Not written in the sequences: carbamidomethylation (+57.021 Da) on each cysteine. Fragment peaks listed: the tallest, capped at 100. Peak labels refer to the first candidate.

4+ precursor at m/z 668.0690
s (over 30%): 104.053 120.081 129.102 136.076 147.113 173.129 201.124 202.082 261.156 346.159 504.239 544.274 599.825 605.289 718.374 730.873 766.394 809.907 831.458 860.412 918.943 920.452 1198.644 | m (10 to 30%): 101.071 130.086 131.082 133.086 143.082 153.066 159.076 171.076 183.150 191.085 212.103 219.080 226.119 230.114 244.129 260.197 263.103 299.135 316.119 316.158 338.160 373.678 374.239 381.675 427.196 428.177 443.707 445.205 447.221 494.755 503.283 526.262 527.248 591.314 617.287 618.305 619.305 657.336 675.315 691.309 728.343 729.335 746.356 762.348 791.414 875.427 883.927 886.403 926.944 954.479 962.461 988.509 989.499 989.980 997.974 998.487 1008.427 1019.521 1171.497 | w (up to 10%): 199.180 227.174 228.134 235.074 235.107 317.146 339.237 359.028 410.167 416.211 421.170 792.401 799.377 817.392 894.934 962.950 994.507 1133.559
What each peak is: 147.113 y1; 261.156 y2; 131.082 y2++; 374.239 y3; 503.283 y4; 618.305 y5; 860.412 y7; 988.509 y8; 494.755 y8++; 1198.644 y10; 599.825 y10++; 657.336 y11++; 730.873 y12++; 766.394 y13++; 809.907 y14++; 926.944 y16++; 997.974 y18++; 317.146 b3; 445.205 b4; 544.274 b5; 675.315 b6; 746.356 b7; 817.392 b8; 962.461 b18++; 129.102 y1-H2O; 130.086 y1-NH3; 244.129 y2-NH3; 591.314 y10-NH3++; 299.135 b3-H2O; 427.196 b4-H2O; 428.177 b4-NH3; 526.262 b5-H2O; 527.248 b5-NH3; 728.343 b7-H2O; 799.377 b8-H2O; 886.403 b9-H2O; 101.071 a1; 143.082 internal AA; 159.076 internal AS; 212.103 internal TQ-H2O; 228.134 internal QV; 230.114 internal TQ; 235.074 internal SM[Oxidation]; 235.107 internal FD-CO; 263.103 internal FD; 339.237 internal PLK; 421.170 internal SAFD; 104.053 imm(M); 120.081 imm(F)
Candidate sequences: {"QSTQVMAASM[Oxidation]SAFDPLKNQDEINK": "70%", "QSTQVM[Oxidation]AASMSAFDPLKNQDEINK": "25%"}
From protein: Protein TFG (TFG, Q92734)
Residues: 156-179
Precursor neutral mass: 2668.247 Da

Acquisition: Organism(s): Homo sapiens. Conditions of this sample: strain: HEK293T; medium: DMEM with 10% fetal calf serum and 2 mM glutamine; method: Q Exactive, HCD, label-free. Proteolytic enzyme: trypsin. Fragmentation | HCD.